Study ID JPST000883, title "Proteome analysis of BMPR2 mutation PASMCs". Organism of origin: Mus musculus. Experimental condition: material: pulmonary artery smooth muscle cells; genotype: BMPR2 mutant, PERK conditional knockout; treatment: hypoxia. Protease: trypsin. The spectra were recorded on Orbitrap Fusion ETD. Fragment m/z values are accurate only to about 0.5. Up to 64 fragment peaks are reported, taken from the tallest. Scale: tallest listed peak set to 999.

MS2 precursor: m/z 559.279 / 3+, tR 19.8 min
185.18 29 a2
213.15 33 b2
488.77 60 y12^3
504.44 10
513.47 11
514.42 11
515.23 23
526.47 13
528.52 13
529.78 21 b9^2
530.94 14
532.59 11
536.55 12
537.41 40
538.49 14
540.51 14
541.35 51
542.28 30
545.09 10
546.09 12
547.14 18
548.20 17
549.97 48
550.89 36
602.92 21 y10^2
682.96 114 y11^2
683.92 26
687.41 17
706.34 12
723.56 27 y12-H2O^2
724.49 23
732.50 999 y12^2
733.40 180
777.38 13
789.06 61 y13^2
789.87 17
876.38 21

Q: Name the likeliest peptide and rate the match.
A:
#1 VIVC[Carbamidomethyl]NTKQDNNWGK	0.99

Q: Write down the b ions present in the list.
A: b2 and b9.

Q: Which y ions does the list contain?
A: y10, y11, y12 and y13.